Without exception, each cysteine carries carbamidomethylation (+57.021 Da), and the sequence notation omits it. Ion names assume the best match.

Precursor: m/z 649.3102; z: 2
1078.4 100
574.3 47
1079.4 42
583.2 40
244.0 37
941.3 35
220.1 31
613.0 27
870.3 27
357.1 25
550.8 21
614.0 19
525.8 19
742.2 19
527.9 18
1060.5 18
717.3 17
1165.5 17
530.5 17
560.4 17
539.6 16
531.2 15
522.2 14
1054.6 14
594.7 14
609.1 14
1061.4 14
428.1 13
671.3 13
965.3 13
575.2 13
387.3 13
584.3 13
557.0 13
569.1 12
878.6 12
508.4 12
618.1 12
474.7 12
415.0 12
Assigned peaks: 220.1 is y2, 244.0 is b2, 357.1 is b3, 428.1 is b4, 527.9 is y10++, 574.3 is b11-H2O++, 583.2 is b11++, 609.1 is b6-H2O, 671.3 is y6, 742.2 is y7, 870.3 is y8, 941.3 is y9, 965.3 is b9, 1054.6 is y10, 1060.5 is b10-H2O, 1078.4 is b10, 1079.4 is b10 isotope, 1165.5 is b11
First choice: DQLAQAHNSISN
Assignment confidence: 99%
Mods: none
Formula: C52H84N18O21
Monoisotopic mass: 1296.6058 Da
Mass error: +0.0 ppm
Intensity explained: 61%
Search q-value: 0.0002
Organism: Schizosaccharomyces pombe
Stretches of unproven order: D1-Q2, H7-S9

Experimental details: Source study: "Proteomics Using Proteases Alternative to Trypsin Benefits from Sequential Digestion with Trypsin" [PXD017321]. Species sampled: Schizosaccharomyces pombe OY26. Cells lysed in RIPA with protease inhibitors, short in-gel run on 4-12% Bis-Tris gel, reduction/alkylation, in-gel digestion (AspN or GluC, 16 h), C18 StageTip desalting; nanoLC C18 110 min gradient, Orbitrap Elite, top-20 CID in ion trap. Experimental condition: strain: oy26; material: whole cell lysate; extract: in-gel digest with AspN. The peptides come from proteins digested with Asp-N. Fragmentation was carried out by CID, with LTQ Orbitrap Elite as the instrument. Fragment tolerance: 0.5 m/z.